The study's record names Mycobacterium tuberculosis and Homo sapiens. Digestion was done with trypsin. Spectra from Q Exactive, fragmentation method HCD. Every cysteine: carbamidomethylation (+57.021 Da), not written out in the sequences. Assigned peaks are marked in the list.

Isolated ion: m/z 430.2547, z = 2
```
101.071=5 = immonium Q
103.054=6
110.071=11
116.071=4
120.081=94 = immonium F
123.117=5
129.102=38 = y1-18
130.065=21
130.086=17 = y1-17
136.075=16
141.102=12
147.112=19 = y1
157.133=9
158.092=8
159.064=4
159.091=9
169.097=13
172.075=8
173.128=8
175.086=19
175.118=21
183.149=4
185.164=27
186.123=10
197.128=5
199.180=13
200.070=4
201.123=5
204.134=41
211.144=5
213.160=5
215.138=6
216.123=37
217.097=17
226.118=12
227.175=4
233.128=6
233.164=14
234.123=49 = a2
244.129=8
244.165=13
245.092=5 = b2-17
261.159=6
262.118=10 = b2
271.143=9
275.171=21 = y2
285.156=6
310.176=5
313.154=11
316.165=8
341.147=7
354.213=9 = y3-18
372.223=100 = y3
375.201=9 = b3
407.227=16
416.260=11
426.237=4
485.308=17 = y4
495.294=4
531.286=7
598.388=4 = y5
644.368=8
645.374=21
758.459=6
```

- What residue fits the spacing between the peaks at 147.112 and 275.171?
  Gap 128.059: glutamine (Q), residue mass 128.059.

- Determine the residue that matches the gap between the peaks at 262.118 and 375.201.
  gap=113.083; residue=leucine or isoleucine (L/I); residue mass=113.084

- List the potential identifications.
  NFLLPQK
Confidence: 99%

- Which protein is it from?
  Interferon epsilon (IFNE, Q86WN2, Homo sapiens), residues 59 to 65.